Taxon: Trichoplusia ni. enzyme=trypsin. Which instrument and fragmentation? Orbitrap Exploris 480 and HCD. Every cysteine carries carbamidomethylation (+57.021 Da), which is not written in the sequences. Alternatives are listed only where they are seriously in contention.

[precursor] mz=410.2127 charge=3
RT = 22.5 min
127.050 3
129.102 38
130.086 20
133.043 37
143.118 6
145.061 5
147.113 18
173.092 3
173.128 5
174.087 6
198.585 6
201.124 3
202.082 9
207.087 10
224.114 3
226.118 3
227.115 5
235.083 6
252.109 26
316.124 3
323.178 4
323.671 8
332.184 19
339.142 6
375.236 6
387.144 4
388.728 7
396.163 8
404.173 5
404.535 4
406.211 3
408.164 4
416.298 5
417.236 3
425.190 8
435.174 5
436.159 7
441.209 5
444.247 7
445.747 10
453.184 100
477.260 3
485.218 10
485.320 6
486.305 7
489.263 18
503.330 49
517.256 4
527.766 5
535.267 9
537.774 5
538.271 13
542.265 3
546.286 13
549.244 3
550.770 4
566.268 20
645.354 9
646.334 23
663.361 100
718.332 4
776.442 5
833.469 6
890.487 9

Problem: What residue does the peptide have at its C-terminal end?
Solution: It is lysine (K).

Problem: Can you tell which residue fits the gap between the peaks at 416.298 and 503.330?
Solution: That is a gap of 87.032, so it matches serine (S) (residue mass 87.032).

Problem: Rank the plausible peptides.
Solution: HNSGGLCSRLK
Confidence: 0.99

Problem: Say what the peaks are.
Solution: y1 = 147.113, y3 = 416.298, y4 = 503.330, y5 = 663.361, y5++ = 332.184, y6 = 776.442, y6++ = 388.728, y7 = 833.469, y7++ = 417.236, y8 = 890.487, y8++ = 445.747, y9++ = 489.263, y10++ = 546.286, b2 = 252.109, b3 = 339.142, b4 = 396.163, b4++ = 198.585, b5 = 453.184, b6 = 566.268, b9++ = 485.218, y1-H2O = 129.102, y1-NH3 = 130.086, y4-H2O = 485.320, y4-NH3 = 486.305, y5-H2O = 645.354, y5-NH3 = 646.334, y5-H2O++ = 323.178, y5-NH3++ = 323.671, y10-NH3++ = 537.774, b2-NH3 = 235.083, b5-H2O = 435.174, b5-NH3 = 436.159, b6-NH3 = 549.244, a2 = 224.114, a5 = 425.190, a6 = 538.271, prec-NH3+++ = 404.535, int. SG-H2O = 127.050, int. SG = 145.061, int. NS-CO = 174.087, int. NS = 202.082, int. NSGG = 316.124, int. CSR = 404.173, int. LCSR = 517.256, imm. C(cam) = 133.043

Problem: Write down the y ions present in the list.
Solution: y1, y3, y4, y5, y6, y7, y8, y9 and y10.

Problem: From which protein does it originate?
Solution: Tyrosine-protein kinase (LOC113508413, A0A7E5X4A6), residues 399 to 409.